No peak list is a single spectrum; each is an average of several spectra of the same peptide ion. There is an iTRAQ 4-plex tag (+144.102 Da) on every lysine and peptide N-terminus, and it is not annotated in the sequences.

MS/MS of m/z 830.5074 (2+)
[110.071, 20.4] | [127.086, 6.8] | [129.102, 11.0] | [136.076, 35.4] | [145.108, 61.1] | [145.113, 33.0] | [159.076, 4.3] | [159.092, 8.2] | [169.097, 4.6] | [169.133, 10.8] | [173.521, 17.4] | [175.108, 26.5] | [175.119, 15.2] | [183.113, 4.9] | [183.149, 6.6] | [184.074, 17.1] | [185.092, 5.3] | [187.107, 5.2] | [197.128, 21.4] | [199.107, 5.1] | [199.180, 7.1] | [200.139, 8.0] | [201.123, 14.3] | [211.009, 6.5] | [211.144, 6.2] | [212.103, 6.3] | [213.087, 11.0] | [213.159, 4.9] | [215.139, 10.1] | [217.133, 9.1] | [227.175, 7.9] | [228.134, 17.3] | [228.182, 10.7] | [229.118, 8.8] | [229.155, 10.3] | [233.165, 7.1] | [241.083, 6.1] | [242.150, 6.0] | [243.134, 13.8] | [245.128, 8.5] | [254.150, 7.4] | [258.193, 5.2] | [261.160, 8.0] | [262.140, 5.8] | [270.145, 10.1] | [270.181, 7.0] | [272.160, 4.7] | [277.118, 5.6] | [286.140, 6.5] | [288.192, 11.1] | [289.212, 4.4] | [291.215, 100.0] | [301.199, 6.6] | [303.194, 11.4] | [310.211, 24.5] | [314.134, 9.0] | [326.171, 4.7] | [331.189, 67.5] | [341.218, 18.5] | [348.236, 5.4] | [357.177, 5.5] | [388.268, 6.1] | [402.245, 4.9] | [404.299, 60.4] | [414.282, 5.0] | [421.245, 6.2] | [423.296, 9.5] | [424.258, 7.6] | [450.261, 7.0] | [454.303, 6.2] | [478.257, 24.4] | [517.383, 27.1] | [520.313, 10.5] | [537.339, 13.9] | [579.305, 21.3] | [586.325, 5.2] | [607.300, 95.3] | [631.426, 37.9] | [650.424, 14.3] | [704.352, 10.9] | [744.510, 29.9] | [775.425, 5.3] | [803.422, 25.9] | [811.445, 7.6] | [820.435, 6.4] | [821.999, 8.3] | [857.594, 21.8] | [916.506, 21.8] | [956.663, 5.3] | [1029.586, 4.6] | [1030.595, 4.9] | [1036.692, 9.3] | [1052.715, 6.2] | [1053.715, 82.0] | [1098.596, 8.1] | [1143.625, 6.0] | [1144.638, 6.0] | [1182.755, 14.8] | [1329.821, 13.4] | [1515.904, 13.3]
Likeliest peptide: WFEPVLLNLLK, 0.99
Theoretical neutral mass: 1659.0003 Da
Explained intensity: 64%
Cleavages seen: 10 of 10
Residues the ladder does not order: none
Annotated peaks:
145.11,tag ion
159.09,Imm-W
169.13,PV-CO internal
197.13,PV internal
199.18,LL-CO internal
200.14,LN-CO internal
213.16,VL internal
227.18,LL internal
228.13,LN internal
277.12,FE internal
291.22,y1
303.19,a1
310.21,PVL internal
326.17,EPV internal
331.19,b1
341.22,LLN internal
404.30,y2
423.30,PVLL internal
450.26,a2
454.30,LLNL internal
478.26,b2
517.38,y3
537.34,PVLLN internal
579.31,a3
607.30,b3
631.43,y4
650.42,PVLLNL internal
704.35,b4
744.51,y5
775.43,a5
803.42,b5
822.00,parent-NH3²⁺
857.59,y6
916.51,b6
956.66,y7
1029.59,b7
1030.60,b7 M+1
1036.69,y8-NH3
1053.72,y8
1143.63,b8
1144.64,b8 M+1
1182.76,y9
1329.82,y10

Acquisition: Organism: Plasmodium falciparum. Fragmentation used: HCD.